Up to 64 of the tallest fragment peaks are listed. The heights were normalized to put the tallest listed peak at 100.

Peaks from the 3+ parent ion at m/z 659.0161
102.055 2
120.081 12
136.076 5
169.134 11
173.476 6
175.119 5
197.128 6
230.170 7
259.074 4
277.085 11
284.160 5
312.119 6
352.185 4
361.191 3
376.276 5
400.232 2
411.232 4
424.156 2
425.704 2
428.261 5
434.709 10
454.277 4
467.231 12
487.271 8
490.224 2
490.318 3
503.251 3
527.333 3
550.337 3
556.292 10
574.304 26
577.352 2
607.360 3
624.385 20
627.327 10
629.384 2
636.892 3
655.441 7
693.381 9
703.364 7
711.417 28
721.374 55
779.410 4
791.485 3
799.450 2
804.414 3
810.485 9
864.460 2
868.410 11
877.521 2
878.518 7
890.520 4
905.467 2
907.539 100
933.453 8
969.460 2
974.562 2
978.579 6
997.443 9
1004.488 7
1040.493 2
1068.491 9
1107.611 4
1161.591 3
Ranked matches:
1) [+229.1629]-EGASFM[+15.9949]EAPVSPVGPVR [90%]
Mods: a TMT 6/10/11-plex tag on the N-terminus and oxidation on M6; Formula: C84[13C]4H140N21[15N]O27S; Mass error: +9.2 ppm; Matched intensity: 78%; Bond coverage: 12 of 16; Residues the ladder does not order: E1-A3, G14-V16
Explained peaks:
102.055 2 imm(E)
120.081 12 imm(F)
136.076 5 unassigned
169.134 11 int(PV-CO)
173.476 6 unassigned
175.119 5 y1
197.128 6 int(PV)
230.170 7 whole tag
259.074 4 int(M[+15.9949]E-H2O)
277.085 11 int(M[+15.9949]E)
284.160 5 int(PVS)
312.119 6 unassigned
352.185 4 unassigned
361.191 3 unassigned
376.276 5 unassigned
400.232 2 unassigned
411.232 4 y4-NH3
424.156 2 int(FM[+15.9949]E)
425.704 2 unassigned
428.261 5 y4
434.709 10 unassigned
454.277 4 y9^2+
467.231 12 unassigned
487.271 8 b3
490.224 2 unassigned
490.318 3 unassigned
503.251 3 unassigned
527.333 3 y5
550.337 3 unassigned
556.292 10 b4-H2O
574.304 26 b4
577.352 2 unassigned
607.360 3 y6-NH3
624.385 20 y6
627.327 10 unassigned
629.384 2 unassigned
636.892 3 unassigned
655.441 7 unassigned
693.381 9 a5
703.364 7 b5-H2O
711.417 28 y7
721.374 55 b5
779.410 4 unassigned
791.485 3 unassigned
799.450 2 unassigned
804.414 3 b6-CH4SO
810.485 9 y8
864.460 2 unassigned
868.410 11 b6
877.521 2 unassigned
878.518 7 unassigned
890.520 4 y9-NH3
905.467 2 unassigned
907.539 100 y9
933.453 8 b7-CH4SO
969.460 2 a7
974.562 2 unassigned
978.579 6 y10
997.443 9 b7
1004.488 7 b8-CH4SO
1040.493 2 a8
1068.491 9 b8
1107.611 4 y11
1161.591 3 unassigned

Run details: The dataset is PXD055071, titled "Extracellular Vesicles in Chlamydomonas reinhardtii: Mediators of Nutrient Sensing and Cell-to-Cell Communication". Sample source (organism): Chlamydomonas reinhardtii. Sample details: material: extracellular vesicles from culture medium. Protein digestion was performed with trypsin. Acquisition details: instrument Orbitrap Fusion, fragmentation HCD.